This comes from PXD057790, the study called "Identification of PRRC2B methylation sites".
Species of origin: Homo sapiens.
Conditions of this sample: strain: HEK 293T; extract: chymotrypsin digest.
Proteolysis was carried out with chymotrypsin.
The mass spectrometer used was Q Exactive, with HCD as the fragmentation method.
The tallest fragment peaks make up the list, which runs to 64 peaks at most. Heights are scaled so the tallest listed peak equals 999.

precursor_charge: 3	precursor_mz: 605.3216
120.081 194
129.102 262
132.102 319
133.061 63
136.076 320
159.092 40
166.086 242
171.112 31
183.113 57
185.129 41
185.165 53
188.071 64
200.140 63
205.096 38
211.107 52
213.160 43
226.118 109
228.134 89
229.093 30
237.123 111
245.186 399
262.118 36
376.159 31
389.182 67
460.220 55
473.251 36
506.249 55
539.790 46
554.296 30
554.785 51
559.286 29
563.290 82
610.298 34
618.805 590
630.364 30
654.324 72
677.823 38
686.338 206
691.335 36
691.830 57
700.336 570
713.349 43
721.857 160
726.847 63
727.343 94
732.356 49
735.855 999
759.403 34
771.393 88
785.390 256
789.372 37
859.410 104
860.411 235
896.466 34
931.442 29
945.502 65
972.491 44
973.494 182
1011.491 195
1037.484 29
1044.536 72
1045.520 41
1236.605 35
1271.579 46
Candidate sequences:
1. KASVMLEHDPQYAVIL: 99%
Calculated mass: 1812.9444 Da
Precursor error: -0.8 ppm
Explained intensity: 60%
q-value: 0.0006
Source protein: Eukaryotic translation initiation factor 5B (EIF5B, O60841)
Taxon: Homo sapiens
Measured neutral mass: 1812.943 Da
Stretches of unproven order: K1-A2, S3-L6, P10-Q11
Peak annotations: y1+ at 132.10 | immonium Y at 136.08 | int(AV) at 171.11 | b2-NH3+ at 183.11 | int(VI-CO) at 185.17 | b2+ at 200.14 | int(VI) at 213.16 | int(PQ) at 226.12 | y2+ at 245.19 | int(PQY) at 389.18 | int(PQYA) at 460.22 | b9++ at 506.25 | int(PQYAV) at 559.29 | b11-NH3++ at 610.30 | b11++ at 618.81 | b6+ at 630.36 | b12-H2O++ at 691.34 | b12-NH3++ at 691.83 | b12++ at 700.34 | b13-H2O++ at 726.85 | b13-NH3++ at 727.34 | b13++ at 735.86 | b7+ at 759.40 | b14++ at 785.39 | b8+ at 896.47 | b9+ at 1011.49 | b11+ at 1236.61